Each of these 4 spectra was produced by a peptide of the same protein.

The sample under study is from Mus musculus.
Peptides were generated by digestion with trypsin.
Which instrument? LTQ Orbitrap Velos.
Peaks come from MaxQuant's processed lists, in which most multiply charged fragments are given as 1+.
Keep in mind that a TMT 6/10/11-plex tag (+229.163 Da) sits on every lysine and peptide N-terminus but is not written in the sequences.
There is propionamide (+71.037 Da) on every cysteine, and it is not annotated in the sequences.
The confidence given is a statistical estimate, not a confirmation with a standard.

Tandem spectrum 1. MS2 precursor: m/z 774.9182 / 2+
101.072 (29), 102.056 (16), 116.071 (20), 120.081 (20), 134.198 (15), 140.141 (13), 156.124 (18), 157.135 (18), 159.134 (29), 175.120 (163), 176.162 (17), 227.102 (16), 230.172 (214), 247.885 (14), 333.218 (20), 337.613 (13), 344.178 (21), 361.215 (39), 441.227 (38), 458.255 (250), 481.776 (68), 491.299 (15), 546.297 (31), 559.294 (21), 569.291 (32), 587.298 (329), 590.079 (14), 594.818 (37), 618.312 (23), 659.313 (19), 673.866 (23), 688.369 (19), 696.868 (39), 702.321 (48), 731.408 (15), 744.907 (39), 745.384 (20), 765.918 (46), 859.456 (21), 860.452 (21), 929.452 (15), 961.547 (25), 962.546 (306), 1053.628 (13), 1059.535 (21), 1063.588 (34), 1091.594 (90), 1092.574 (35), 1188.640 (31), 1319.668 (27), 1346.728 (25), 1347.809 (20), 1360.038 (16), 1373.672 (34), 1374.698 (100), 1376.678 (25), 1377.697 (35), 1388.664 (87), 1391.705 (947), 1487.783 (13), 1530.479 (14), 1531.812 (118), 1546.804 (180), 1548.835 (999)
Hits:
1) MKEDEPWR, high, 99%
Ion assignments:
y1: 175.120
y3: 458.255
y4: 587.298
y5: 702.321
b1: 361.215
b4: 962.546
b4++: 481.776
b5: 1091.594
b5++: 546.297
b6: 1188.640
b6++: 594.818
y2-NH3: 344.178
y3-NH3: 441.227
y4-H2O: 569.291
a1: 333.218
a5: 1063.588
prec-H2O++: 765.918
prec: 1548.835
E immonium: 102.056
intact tag: 230.172

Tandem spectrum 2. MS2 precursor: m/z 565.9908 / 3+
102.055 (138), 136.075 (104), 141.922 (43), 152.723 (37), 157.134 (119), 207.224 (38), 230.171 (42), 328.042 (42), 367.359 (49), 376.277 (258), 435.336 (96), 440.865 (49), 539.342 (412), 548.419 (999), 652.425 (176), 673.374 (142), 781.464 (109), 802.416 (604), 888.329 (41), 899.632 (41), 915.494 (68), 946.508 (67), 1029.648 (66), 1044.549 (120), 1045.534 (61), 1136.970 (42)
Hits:
1) ITDNELELYK, high, 99%
Ion assignments:
y1: 376.277
y2: 539.342
y3: 652.425
y4: 781.464
b4: 673.374
b5: 802.416
b6: 915.494
b7: 1044.549
E immonium: 102.055
Y immonium: 136.075
intact tag: 230.171

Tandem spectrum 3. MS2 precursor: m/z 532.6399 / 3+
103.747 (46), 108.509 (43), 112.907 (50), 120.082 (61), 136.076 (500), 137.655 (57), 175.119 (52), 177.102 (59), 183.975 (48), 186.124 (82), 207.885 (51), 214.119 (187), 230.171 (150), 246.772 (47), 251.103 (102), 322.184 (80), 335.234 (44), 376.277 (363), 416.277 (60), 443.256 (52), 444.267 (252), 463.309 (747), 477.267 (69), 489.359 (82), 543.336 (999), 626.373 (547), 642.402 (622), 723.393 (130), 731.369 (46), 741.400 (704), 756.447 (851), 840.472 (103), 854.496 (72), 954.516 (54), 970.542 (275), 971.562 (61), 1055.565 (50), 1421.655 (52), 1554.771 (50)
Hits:
1) DVVVNVDYSK, high, 99%
Ion assignments:
y1: 376.277
y2: 463.309
y3: 626.373
y4: 741.400
y5: 840.472
y6: 954.516
b2: 444.267
b3: 543.336
b4: 642.402
b5: 756.447
b7: 970.542
y4-H2O: 723.393
a2: 416.277
int(VN-CO): 186.124
int(VN): 214.119
int(YS): 251.103
Y immonium: 136.076
intact tag: 230.171

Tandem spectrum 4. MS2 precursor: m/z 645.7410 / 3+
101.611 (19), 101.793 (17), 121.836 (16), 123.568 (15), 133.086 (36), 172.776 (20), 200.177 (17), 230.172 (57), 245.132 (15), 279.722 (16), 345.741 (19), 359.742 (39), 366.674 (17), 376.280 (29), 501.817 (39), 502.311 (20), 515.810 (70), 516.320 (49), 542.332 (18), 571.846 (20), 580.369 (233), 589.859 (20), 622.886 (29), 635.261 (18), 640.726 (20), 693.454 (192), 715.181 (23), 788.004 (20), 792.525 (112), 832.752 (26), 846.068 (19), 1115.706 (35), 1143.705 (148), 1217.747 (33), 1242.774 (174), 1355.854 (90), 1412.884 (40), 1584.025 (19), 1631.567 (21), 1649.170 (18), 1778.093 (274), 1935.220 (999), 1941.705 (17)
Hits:
1) MKPNTLVLGFK, high, 99%
Ion assignments:
y1: 376.280
y3: 580.369
y4: 693.454
y5: 792.525
y9: 1217.747
y10++: 788.004
b2++: 359.742
b5++: 515.810
b6: 1143.705
b7: 1242.774
b8: 1355.854
b9: 1412.884
a6: 1115.706
prec: 1935.220
intact tag: 230.172

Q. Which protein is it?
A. Solute carrier family 12 member 2 (Slc12a2, P55012).

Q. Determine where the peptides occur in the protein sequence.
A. MKPNTLVLGFK (872-882), DVVVNVDYSK (942-951), MKEDEPWR (1119-1126), ITDNELELYK (1127-1136).

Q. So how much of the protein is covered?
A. 39 out of 1205 residues (3%).